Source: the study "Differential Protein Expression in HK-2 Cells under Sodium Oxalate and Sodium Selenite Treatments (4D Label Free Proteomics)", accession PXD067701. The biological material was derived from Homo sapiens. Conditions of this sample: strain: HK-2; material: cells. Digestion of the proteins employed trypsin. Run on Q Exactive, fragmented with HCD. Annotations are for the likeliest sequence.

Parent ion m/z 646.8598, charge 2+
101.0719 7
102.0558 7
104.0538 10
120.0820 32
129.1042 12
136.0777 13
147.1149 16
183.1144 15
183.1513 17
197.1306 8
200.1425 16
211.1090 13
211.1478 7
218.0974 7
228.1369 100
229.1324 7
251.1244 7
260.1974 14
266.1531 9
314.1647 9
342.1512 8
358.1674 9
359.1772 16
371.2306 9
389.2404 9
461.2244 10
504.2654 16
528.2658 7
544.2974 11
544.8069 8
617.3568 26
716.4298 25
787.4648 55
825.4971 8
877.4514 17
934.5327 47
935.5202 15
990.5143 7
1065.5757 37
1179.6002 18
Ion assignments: 228.1369 (b2+) | 787.4648 (y7+) | 934.5327 (y8+) | 1065.5757 (y9+) | 120.0820 (imm F) | 617.3568 (y5+) | 716.4298 (y6+) | 1179.6002 (y10+) | 359.1772 (b3+) | 200.1425 (a2+) | 147.1149 (y1+) | 504.2654 (y4+) | 260.1974 (y2+) | 211.1090 (b2-NH3+) | 129.1042 (y1-H2O+) | 104.0538 (imm M) | 389.2404 (y3+) | 371.2306 (y3-H2O+) | 342.1512 (b3-NH3+) | 102.0558 (imm E)
Proposed peptides: {"INMFAVLDELK": "confident"}
Calculated monoisotopic mass: 1291.6846 Da
Share of listed intensity explained: 71%
Cleavage: one end was not made by the enzyme
Order not fixed by the main ion series: none